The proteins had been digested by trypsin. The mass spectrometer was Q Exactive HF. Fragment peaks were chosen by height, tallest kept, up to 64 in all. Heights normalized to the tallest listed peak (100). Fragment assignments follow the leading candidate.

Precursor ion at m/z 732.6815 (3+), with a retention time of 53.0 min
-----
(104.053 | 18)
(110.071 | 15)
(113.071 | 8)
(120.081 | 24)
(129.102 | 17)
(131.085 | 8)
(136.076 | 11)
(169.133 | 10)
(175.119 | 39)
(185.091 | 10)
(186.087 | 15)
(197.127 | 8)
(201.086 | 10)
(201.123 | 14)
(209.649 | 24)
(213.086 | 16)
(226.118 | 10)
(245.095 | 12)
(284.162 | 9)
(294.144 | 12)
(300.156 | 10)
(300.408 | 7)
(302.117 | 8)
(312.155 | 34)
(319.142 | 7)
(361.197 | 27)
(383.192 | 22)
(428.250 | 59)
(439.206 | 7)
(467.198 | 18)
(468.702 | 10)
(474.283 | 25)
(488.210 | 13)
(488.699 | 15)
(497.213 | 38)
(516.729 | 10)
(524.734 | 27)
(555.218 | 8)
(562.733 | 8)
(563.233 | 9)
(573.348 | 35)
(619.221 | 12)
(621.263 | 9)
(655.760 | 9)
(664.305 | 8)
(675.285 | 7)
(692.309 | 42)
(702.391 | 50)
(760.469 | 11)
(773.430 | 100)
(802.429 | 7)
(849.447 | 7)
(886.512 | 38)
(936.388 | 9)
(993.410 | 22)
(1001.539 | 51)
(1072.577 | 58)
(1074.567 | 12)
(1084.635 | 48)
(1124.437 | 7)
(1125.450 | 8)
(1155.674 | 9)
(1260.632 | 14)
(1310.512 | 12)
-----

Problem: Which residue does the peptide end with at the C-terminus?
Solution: Arginine [R].

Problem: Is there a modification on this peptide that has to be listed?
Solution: Yes, modified as follows: oxidation on M10.

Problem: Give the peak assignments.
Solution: 104.053 imm(M) | 110.071 imm(H) | 175.119 y1 | 186.087 b2 | 201.086 internal-AE | 226.118 internal-PGA | 245.095 internal-PM[Oxidation] | 300.156 internal-ADI | 302.117 internal-PM[Oxidation]G | 361.197 y2 | 439.206 a5 | 467.198 b5 | 468.702 b10(2+) | 474.283 y3 | 488.210 b11-H2O(2+) | 488.699 b11-NH3(2+) | 497.213 b11(2+) | 562.733 b12(2+) | 563.233 b12(2+) M+1 | 573.348 y4 | 619.221 internal-PM[Oxidation]GMAD | 655.760 b14(2+) | 675.285 b8-NH3 | 692.309 b8 | 702.391 y5 | 773.430 y6 | 886.512 y7 | 936.388 b10 | 993.410 b11 | 1001.539 y8 | 1072.577 y9 | 1260.632 y11 | 1310.512 b14

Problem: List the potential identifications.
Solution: ANSGHPGAPM[Oxidation]GMADIAEVLWR
Match confidence: 99%
Also possible: none in contention

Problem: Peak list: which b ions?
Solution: b2, b5, b8, b10, b11, b12 and b14.

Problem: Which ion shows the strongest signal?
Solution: You are looking at y6 at m/z 773.430, which corresponds to the last 6 residues (AEVLWR), charge 1+.

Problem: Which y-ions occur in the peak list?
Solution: y1, y2, y3, y4, y5, y6, y7, y8, y9 and y11.

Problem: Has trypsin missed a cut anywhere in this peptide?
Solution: Missed cleavages: none.